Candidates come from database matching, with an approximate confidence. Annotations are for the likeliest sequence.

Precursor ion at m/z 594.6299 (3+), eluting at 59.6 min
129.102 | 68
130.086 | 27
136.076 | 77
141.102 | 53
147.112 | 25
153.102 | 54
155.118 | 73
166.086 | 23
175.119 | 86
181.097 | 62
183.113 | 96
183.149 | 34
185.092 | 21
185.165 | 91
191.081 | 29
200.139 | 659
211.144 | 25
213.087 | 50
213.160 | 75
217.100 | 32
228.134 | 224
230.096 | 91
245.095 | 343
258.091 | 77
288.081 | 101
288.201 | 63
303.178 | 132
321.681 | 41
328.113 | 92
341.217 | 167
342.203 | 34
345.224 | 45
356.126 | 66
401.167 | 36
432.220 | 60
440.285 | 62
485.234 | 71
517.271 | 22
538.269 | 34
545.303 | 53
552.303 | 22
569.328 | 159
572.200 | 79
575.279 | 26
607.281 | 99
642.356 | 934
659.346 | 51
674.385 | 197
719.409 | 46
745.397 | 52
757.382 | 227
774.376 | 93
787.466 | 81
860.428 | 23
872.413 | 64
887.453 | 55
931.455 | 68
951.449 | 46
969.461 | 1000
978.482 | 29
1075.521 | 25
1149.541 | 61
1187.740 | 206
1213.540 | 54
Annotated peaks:
175.119	y1
303.178	y2
432.220	y3
545.303	y4
642.356	y5
321.681	y5^2
757.382	y6
872.413	y7
969.461	y8
485.234	y8^2
1213.540	y10
607.281	y10^2
228.134	b2
341.217	b3
440.285	b4
569.328	b5
951.449	y8-H2O
575.279	y10-CH4SO^2
552.303	b5-NH3
200.139	a2
183.149	PL-CO internal
185.092	PD-CO internal
185.165	LV-CO internal
211.144	PL internal
213.087	PD internal
213.160	LV internal
217.100	PM(+15.99)-CO internal
245.095	PM(+15.99) internal
328.113	PDD internal
342.203	LVE internal
572.200	PM(+15.99)PDD internal
Interpretation: NILVEPM(+15.99)PDDPLEQR
Probability: 99%
PTMs: oxidation on M7
Molecular formula: C76H124N20O27S
Calculated monoisotopic mass: 1780.8666 Da
Error: +0.7 ppm
Matched intensity: 71%
Cleavages seen: 12 of 14
Organism: Sordaria macrospora
Neutral mass: 1780.868 Da
Looks chimeric with: DGDLITIDAVR [z=2] - b3 288.081, y3 345.224, b4 401.167, y6 674.385, y7 787.466

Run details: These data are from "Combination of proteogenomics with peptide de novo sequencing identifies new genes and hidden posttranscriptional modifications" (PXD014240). The biological material was derived from Sordaria macrospora. Conditions of this sample: strain: R19027 (wild type); genotype: wild type; genome: PRJNA391581; material: mycelium; time: 7 days; medium: BMM liquid medium; method: trypsin digestion, pH 8. enzyme=trypsin.